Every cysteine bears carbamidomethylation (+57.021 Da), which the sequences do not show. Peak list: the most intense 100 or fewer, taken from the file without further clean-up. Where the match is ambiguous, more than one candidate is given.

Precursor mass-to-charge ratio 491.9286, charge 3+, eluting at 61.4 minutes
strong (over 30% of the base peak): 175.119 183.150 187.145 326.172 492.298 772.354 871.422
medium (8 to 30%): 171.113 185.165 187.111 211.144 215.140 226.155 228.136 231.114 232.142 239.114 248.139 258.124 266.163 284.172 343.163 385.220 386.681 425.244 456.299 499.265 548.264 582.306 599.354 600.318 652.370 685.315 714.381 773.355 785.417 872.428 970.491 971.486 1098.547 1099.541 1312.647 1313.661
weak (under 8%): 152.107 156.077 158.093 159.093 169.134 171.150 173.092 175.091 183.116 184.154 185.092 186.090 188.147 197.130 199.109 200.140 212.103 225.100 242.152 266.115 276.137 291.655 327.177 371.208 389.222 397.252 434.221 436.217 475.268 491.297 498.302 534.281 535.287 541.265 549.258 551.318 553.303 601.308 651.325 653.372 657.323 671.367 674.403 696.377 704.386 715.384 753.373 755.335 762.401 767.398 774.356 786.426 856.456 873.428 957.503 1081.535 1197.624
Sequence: QFIQTAAN[Deamidated]TITHK [99%]
Chemical formula: C65H104N18O21
Share of listed intensity explained: 19%
Cleavages seen: 10 of 12
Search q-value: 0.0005
Observed mass: 1472.764 Da
Identified fragments: a2 = 248.139 | b2-H2O = 258.124 | y2-H2O = 266.163 | b2 = 276.137 | y2 = 284.172 | b3-H2O = 371.208 | y3 = 385.220 | b3 = 389.222 | y4 = 498.302 | b4-H2O = 499.265 | y10-H2O²⁺ = 534.281 | y5 = 599.354 | b5-H2O = 600.318 | b5-NH3 = 601.308 | y6-H2O = 696.377 | y6 = 714.381 | y6 iso1 = 715.384 | y7-H2O = 767.398 | y7 = 785.417 | y7 iso1 = 786.426 | y8 = 856.456 | y9 = 957.503

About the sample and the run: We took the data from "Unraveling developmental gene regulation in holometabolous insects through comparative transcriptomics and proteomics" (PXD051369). The sample analysed here came from Bombyx mori. Conditions of this sample: material: whole animal; time: pupa, day 3 post-pupation; stage: pupa. Digestion enzyme: trypsin. Fragmentation by HCD; spectra measured on Orbitrap Exploris 480.